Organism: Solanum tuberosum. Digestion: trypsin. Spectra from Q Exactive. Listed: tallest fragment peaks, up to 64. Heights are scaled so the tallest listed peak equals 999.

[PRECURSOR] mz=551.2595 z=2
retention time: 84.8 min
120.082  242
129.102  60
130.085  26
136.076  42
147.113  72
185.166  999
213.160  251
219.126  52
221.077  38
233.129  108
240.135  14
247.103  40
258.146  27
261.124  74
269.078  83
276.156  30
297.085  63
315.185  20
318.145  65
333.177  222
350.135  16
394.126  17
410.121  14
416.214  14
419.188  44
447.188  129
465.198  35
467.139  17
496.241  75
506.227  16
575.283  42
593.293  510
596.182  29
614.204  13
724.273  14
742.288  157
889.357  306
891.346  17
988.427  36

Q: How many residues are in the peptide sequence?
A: Residue count: 9.

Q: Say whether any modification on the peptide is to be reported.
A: Yes, the peptide bears methylthio (MMTS) blocking on C4.

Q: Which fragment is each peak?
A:
immonium F: 120.082
y1-H2O+: 129.102
y1-NH3+: 130.085
immonium Y: 136.076
y1+: 147.113
a2+: 185.166
b2+: 213.160
internal PY-CO: 233.129
y2-H2O+: 258.146
internal PY: 261.124
y2+: 276.156
internal PYG: 318.145
y3+: 333.177
internal YGE: 350.135
internal FC(+45.99)P: 394.126
internal C(+45.99)PY: 410.121
internal PYGE: 447.188
internal C(+45.99)PYG: 467.139
y4+: 496.241
y5-H2O+: 575.283
y5+: 593.293
y6-H2O+: 724.273
y6+: 742.288
y7+: 889.357
y8+: 988.427

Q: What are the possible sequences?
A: LVFC(+45.99)PYGEK (firm)

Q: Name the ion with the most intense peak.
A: The peak at m/z 185.166 is assigned to a2+, which represents the first 2 residues (LV), charge 1+, minus CO.